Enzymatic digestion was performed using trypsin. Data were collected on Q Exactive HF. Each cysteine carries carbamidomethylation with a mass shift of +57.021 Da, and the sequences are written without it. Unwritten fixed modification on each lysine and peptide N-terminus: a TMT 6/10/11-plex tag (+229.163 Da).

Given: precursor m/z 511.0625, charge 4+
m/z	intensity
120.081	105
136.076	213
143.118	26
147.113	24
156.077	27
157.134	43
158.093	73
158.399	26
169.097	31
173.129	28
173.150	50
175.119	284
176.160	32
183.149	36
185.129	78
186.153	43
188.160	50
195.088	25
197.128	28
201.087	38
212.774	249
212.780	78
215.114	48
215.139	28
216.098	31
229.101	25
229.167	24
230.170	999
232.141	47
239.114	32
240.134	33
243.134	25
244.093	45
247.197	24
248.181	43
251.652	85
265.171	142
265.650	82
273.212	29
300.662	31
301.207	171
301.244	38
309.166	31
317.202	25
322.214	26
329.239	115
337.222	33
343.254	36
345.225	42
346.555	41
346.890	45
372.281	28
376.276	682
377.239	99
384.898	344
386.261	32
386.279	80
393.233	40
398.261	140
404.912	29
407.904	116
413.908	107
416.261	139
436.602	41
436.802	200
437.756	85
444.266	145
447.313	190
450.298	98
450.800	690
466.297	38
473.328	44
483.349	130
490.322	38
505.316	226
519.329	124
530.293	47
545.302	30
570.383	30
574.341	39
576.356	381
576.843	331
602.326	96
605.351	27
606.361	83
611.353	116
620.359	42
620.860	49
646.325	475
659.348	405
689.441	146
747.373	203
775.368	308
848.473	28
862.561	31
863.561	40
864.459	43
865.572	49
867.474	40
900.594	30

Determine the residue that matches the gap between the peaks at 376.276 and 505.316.
Subtraction gives 129.040, which matches the residue mass of glutamate (E) (129.043).

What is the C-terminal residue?
Lysine, K.

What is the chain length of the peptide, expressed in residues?
12 amino acid residues.

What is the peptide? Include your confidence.
LKAEHDSILAEK
Assignment confidence: very high

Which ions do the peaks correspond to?
376.276 [y1]; 505.316 [y2]; 576.356 [y3]; 689.441 [y4]; 345.225 [y4++]; 343.254 [b1]; 386.279 [b3++]; 900.594 [b4]; 450.800 [b4++]; 519.329 [b5++]; 346.555 [b5+++]; 576.843 [b6++]; 384.898 [b6+++]; 620.359 [b7++]; 413.908 [b7+++]; 611.353 [b7-H2O++]; 230.170 [cleaved tag]; 346.890 [b5+++ 13C]; 620.860 [b7++ 13C]